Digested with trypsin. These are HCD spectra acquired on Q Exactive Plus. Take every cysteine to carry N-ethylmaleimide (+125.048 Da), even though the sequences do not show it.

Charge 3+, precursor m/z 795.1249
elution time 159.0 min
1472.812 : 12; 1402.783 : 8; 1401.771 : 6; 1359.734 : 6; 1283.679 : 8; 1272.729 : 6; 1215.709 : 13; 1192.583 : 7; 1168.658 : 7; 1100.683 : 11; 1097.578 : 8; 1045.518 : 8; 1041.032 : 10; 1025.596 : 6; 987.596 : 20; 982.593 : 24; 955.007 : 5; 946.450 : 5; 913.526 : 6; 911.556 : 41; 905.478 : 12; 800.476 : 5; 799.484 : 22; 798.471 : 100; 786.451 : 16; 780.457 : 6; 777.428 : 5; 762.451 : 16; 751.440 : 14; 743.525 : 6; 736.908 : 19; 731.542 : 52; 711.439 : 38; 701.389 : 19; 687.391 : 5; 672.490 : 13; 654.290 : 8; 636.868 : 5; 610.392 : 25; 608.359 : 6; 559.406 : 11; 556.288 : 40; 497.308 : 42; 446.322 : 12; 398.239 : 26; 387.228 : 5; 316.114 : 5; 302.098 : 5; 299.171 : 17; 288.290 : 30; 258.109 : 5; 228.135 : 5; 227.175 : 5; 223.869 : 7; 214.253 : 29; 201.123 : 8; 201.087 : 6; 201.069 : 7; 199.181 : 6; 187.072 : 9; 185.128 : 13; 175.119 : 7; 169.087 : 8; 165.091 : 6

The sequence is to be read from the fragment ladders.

At charge 3+, a precursor m/z of 795.1249 gives a neutral mass of 2382.353 Da.

y series, C-terminal end first, starting from the mass of water plus a proton (19.018):
y1 185.128: +166.110 = R(+10.01)
y2 299.171: +114.043 = N
y3 398.239: +99.068 = V
y4 497.308: +99.069 = V
y5 610.392: +113.084 = L/I
y6 711.439: +101.047 = T
y7 798.471: +87.032 = S
y8 911.556: +113.085 = L/I
y9 982.593: +71.037 = A
y 1168.658: +186.065 = a gap that could be W, or A + D, or E + G
y 1283.679: +115.021 = D
How far from the last y ion to MH+? 1099.68 = a gap that this step does not resolve

With a proton (1.007) as the starting point, the b ladder from the N-terminus reads:
b 446.322: +445.315 = a gap that this step does not resolve
b 559.406: +113.084 = L/I
b 672.490: +113.084 = L/I
b 743.525: +71.035 = A
b 987.596: +244.071 = a gap that could be D + E, or M(+15.99) + P
b 1100.683: +113.087 = L/I
b 1215.709: +115.026 = D
b 1272.729: +57.020 = G
b 1401.771: +129.042 = E
b 1472.812: +71.041 = A

Sequence with mass gaps: (445.315 Da)LLA(244.071 Da)LDGEALSTLVVNR[+10.0083]. Each L may be isoleucine.

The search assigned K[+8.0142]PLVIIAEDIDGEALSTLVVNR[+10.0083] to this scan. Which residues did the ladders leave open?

445.315 Da is K[+8.0142]PLV, whose residues add up to 445.314.
244.071 Da is ED, whose residues add up to 244.070.
Calculated mass 2382.349 Da; observed 2382.353 Da.

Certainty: very strong
Fragment annotation: 185.13 is y1, 299.17 is y2, 398.24 is y3, 497.31 is y4, 610.39 is y5, 711.44 is y6, 798.47 is y7, 911.56 is y8, 982.59 is y9, 1168.66 is y11, 1283.68 is y12, 446.32 is b4, 559.41 is b5, 672.49 is b6, 743.53 is b7, 987.60 is b9, 1100.68 is b10, 1215.71 is b11, 608.36 is b11++, 1272.73 is b12, 636.87 is b12++, 1401.77 is b13, 701.39 is b13++, 1472.81 is b14, 736.91 is b14++, 780.46 is y7-H2O, 187.07 is int GE, 199.18 is int II-CO, 201.09 is int AE, 201.12 is int LS, 227.18 is int II, 258.11 is int GEA, 302.10 is int DGE, 316.11 is int AED, 1402.78 is b13 iso1